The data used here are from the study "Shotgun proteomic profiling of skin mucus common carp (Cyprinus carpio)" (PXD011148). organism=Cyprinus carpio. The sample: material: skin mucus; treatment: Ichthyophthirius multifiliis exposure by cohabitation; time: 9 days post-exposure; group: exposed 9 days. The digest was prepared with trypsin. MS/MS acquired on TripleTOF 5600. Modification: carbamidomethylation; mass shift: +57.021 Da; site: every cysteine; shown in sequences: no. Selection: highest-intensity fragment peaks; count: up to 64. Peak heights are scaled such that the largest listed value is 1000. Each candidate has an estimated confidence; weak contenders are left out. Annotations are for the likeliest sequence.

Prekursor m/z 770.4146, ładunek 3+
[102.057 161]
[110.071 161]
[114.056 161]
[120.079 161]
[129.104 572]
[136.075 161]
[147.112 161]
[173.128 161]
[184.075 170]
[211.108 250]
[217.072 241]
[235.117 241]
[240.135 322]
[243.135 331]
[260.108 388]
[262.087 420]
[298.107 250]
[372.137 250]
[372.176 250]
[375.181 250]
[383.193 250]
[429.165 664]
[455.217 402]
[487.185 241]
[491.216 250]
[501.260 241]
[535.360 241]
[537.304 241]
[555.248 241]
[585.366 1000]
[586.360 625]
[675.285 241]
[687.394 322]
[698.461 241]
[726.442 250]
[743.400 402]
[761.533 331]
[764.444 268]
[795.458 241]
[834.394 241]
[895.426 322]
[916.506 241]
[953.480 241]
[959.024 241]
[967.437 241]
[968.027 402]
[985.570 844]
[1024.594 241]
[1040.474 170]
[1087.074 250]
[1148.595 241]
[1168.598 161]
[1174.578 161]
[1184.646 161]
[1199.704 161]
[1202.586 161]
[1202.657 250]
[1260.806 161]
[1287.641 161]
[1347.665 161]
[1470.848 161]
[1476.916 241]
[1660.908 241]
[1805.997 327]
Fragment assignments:
- 147.11: y1+
- 535.36: y4+
- 761.53: y6+
- 1260.81: y10+
- 1806.00: y15+
- 968.03: y16++
- 1024.59: y17++
- 262.09: b2+
- 129.10: y1-H2O+
- 959.02: y16-H2O++
- 487.19: b4-NH3+
- 102.06: E immonium
- 120.08: F immonium
Candidate: M(ox)NLESEIESLKEELIFLKK
Confidence: 90%
Close rivals: n/a
Mods: oxidation on M1 | Formula: C103H173N23O34S | Monoisotopic mass: 2308.2236 Da | Precursor mass error: -0.7 ppm | Intensity explained: 20% | Backbone bonds with an ion: 7 of 18